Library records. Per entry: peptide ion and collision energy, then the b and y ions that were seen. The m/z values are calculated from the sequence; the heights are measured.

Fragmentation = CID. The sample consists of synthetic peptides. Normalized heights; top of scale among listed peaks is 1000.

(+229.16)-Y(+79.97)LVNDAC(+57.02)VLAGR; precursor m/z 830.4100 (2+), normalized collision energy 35
303.178/50 y3 | 416.262/80 y4 | 473.200/180 b1 | 488.237/10 y9(2+) | 515.330/80 y5 | 537.772/10 y10(2+) | 586.284/150 b2 | 675.361/100 y6 | 685.352/180 b3 | 746.398/1000 y7
799.395/320 b4 | 861.425/110 y8 | 914.422/830 b5 | 975.468/220 y9 | 985.459/130 b6 | 1074.536/140 y10 | 1145.490/70 b7 | 1187.620/160 y11 | 1244.558/80 b8 | 1357.642/70 b9
1428.680/50 b10 | 1485.701/60 b11

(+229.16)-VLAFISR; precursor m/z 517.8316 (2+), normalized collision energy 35
175.119/200 y1 | 262.151/30 y2 | 329.239/410 b1 | 375.235/40 y3 | 442.323/440 b2 | 513.360/30 b3 | 522.303/40 y4 | 593.341/310 y5 | 660.428/1000 b4 | 706.425/830 y6
773.512/610 b5 | 860.544/350 b6

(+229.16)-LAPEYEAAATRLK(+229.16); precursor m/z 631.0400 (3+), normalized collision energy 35
343.254/220 b1 | 376.276/210 y1 | 409.276/10 y5(2+) | 414.291/250 b2 | 444.795/20 y6(2+) | 480.314/470 y7(2+) | 489.360/230 y2 | 511.344/20 b3 | 544.835/20 y8(2+) | 626.367/20 y9(2+)
640.387/200 b4 | 690.888/40 y10(2+) | 701.880/120 b11(2+) | 739.414/1000 y11(2+) | 746.509/40 y4 | 758.422/110 b12(2+) | 774.933/830 y12(2+) | 803.450/100 b5 | 817.546/50 y5 | 888.583/40 y6
932.493/160 b6 | 959.620/40 y7 | 1003.530/50 b7 | 1074.567/30 b8 | 1088.662/20 y8 | 1145.604/20 b9

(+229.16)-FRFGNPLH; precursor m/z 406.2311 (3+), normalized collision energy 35
156.077/240 y1 | 267.173/10 b2(2+) | 366.214/10 y3 | 426.240/150 b5(2+) | 474.766/190 b6(2+) | 531.308/1000 b7(2+)

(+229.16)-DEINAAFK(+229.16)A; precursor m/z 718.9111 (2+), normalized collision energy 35
345.197/170 b1 | 447.313/150 y2 | 474.240/320 b2 | 546.816/90 y8(2+) | 587.324/240 b3 | 594.381/230 y3 | 665.418/340 y4 | 674.387/1000 b8(2+) | 701.367/400 b4 | 736.456/150 y5
772.404/200 b5 | 843.441/200 b6 | 850.498/320 y6 | 963.582/230 y7 | 990.509/120 b7 | 1092.625/180 y8